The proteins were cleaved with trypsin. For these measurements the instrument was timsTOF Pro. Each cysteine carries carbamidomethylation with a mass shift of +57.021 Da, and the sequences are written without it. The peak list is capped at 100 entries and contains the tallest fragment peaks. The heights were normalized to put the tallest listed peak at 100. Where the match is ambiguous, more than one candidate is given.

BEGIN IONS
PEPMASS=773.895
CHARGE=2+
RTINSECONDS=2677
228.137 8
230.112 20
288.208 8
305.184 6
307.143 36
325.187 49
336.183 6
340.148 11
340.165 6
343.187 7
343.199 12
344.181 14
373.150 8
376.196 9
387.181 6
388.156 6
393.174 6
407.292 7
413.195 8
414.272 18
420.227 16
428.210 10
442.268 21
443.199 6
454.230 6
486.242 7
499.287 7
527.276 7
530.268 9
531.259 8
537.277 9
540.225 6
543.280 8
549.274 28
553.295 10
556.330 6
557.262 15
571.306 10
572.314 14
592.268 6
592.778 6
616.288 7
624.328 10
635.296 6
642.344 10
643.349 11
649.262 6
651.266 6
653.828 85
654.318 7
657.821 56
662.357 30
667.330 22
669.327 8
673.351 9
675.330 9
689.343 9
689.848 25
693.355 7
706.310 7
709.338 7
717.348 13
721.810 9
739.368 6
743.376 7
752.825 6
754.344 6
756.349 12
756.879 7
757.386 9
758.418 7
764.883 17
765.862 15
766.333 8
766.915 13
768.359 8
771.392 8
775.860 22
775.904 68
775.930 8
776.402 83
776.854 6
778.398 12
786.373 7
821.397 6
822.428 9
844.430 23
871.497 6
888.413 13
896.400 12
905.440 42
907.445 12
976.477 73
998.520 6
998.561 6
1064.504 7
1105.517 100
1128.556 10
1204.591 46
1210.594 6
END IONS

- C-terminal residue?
  It is lysine (K).

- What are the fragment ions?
  - y2, 307.14
- y3, 420.23
- y4, 549.27
- y5, 662.36
- y6, 776.40
- y7, 905.44
- y8, 976.48
- y9, 1105.52
- y10, 1204.59
- y12²⁺, 717.35
- b3, 343.20
- b4, 442.27
- b5, 571.31
- b6, 642.34
- b7, 771.39
- b9, 998.52
- y4-H2O, 531.26
- y7-NH3, 888.41
- y11-H2O²⁺, 657.82
- b3-H2O, 325.19
- b5-H2O, 553.30
- b6-H2O, 624.33
- a4, 414.27
- precursor-H2O²⁺, 764.88
- int(TQ), 230.11

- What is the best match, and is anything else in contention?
  - LTQVEAENLELCK | 0.99

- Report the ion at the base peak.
  Assignment for m/z 1105.517: y9, i.e. the last 9 residues (EAENLELCK), charge 1+.

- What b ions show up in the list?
  b3, b4, b5, b6, b7 and b9.

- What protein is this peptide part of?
  Myosin V-like protein (D4NWD9), residues 1289 to 1301.

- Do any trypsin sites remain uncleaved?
  Missed cleavages: none.